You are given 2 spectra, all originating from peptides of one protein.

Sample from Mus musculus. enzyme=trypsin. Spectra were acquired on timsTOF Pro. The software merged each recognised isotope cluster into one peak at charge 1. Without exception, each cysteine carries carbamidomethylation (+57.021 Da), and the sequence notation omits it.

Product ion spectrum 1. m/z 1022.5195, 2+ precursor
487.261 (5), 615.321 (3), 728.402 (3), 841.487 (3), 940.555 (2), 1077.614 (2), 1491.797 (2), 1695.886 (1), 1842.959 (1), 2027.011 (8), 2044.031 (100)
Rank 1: NSFGFGGSNVHVILQPNTR
Probability: 0.99
Explained peaks:
ion	m/z
y4	487.261
y5	615.321
y6	728.402
y7	841.487
y8	940.555
y9	1077.614
y14	1491.797
y16	1695.886
y17	1842.959
prec	2044.031

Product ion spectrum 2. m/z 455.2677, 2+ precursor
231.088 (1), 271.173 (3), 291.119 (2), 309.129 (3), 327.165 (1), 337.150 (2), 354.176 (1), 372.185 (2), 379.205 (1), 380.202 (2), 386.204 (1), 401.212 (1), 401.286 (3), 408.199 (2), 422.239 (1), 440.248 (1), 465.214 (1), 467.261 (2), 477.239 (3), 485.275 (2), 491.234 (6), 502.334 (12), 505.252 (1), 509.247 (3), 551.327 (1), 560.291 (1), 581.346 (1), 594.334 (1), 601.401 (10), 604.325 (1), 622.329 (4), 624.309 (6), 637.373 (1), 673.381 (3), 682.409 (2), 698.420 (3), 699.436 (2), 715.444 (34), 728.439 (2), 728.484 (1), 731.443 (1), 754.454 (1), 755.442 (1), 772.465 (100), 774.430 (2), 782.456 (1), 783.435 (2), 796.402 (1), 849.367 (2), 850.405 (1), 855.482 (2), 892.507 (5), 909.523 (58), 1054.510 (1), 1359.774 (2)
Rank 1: HGNVTLLR
Probability: 0.99
Explained peaks:
ion	m/z
y3	401.286
y4	502.334
y5	601.401
y6	715.444
y7	772.465
b3	309.129
b4	408.199
b5	509.247
b6	622.329
y2-NH3	271.173
y6-NH3	698.420
y7-H2O	754.454
y7-NH3	755.442
b3-H2O	291.119
b5-H2O	491.234
b6-H2O	604.325
a4	380.202
a6	594.334
prec	909.523
int GNVT	372.185

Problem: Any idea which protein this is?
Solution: Fatty acid synthase (Fasn, P19096).